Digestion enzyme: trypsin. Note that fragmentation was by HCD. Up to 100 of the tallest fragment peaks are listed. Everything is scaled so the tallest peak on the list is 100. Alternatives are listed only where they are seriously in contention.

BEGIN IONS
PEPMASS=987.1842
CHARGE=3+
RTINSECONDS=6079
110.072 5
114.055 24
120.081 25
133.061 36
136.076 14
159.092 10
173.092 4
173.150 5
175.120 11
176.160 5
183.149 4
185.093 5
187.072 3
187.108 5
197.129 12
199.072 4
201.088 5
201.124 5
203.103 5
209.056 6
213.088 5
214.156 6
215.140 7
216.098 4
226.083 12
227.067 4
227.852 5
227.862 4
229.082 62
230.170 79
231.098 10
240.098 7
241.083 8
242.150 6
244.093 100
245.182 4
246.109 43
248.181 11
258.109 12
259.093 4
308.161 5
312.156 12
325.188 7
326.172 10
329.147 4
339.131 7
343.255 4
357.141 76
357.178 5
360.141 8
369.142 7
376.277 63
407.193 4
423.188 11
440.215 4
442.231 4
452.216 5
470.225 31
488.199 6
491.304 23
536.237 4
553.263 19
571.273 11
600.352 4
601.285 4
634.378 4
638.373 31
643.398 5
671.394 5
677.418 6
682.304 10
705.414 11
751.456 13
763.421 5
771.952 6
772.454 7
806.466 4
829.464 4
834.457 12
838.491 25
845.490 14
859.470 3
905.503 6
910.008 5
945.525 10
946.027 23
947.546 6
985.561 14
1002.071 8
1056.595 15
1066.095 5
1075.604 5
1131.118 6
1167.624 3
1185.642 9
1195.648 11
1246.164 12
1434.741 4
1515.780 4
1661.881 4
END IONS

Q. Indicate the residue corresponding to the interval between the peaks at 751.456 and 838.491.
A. They sit 87.035 apart, and that matches serine (S) (residue mass 87.032).

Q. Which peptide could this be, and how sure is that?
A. [Acetyl]-ADQLTEEQIAEFK[TMT6plex]EAFSLFDK[TMT6plex]
Est. probability: 99%
Next best: n/a

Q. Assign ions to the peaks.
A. 376.277: y1; 491.304: y2; 638.373: y3; 751.456: y4; 838.491: y5; 985.561: y6; 1056.595: y7; 1185.642: y8; 771.952: y9++; 845.490: y10++; 910.008: y11++; 945.525: y12++; 1002.071: y13++; 1066.095: y14++; 114.055: b1; 229.082: b2; 357.141: b3; 470.225: b4; 571.273: b5; 1167.624: y8-H2O; 339.131: b3-H2O; 452.216: b4-H2O; 553.263: b5-H2O; 682.304: b6-H2O; 201.088: a2; 329.147: a3; 442.231: a4; 197.129: internal LT-H2O; 201.124: internal SL; 203.103: internal TE-CO; 213.088: internal TE-H2O; 214.156: internal QL-CO; 215.140: internal LT; 216.098: internal DQ-CO; 231.098: internal TE; 240.098: internal EQ-H2O; 241.083: internal EE-H2O; 242.150: internal QL; 244.093: internal DQ; 258.109: internal EQ; 259.093: internal EE; 357.178: internal DQL; 360.141: internal TEE; 488.199: internal TEEQ; 634.378: internal EFK[TMT6plex]; 705.414: internal AEFK[TMT6plex]; 763.421: internal EFK[TMT6plex]E; 120.081: imm. F; 230.170: whole tag; 772.454: y9++ isotope; 946.027: y12++ isotope